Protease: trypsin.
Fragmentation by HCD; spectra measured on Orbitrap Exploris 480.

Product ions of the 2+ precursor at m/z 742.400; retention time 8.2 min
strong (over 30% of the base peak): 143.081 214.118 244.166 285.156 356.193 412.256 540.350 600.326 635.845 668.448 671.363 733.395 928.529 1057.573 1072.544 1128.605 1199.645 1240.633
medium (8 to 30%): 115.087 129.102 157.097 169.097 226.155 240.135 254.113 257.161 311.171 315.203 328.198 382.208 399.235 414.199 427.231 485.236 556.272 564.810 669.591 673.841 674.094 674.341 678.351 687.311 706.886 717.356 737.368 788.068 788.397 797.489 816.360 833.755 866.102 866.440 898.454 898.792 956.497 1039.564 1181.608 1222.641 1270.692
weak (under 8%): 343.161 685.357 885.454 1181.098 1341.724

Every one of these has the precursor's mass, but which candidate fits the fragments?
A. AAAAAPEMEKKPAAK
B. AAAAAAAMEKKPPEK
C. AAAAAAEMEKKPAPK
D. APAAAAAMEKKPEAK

Choice C, AAAAAAEMEKKPAPK. Counting the matched b and y ions gives 13 for A, 15 for B, 27 for C and 5 for D.

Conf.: confident
Peak labels:
1128.605 y(10)
244.166 y(2)
285.156 b(4)
1057.573 y(9)
214.118 b(3)
1199.645 y(11)
412.256 y(4)
356.193 b(5)
928.529 y(8)
671.363 y(13)++
635.845 y(12)++
1240.633 b(13)
1072.544 b(11)
600.326 y(11)++
733.395 prec-H2O++
540.350 y(5)
143.081 b(2)
668.448 y(6)
797.489 y(7)
427.231 b(6)
556.272 b(7)
328.198 a(5)
564.810 y(10)++
1270.692 y(12)
257.161 a(4)
169.097 PA internal
706.886 y(14)++
226.155 y(2)-H2O
816.360 b(9)
115.087 a(2)
129.102 y(1)-H2O
399.235 a(6)
687.311 b(8)
315.203 y(3)
1039.564 y(9)-H2O
1341.724 y(13)
343.161 AAAE internal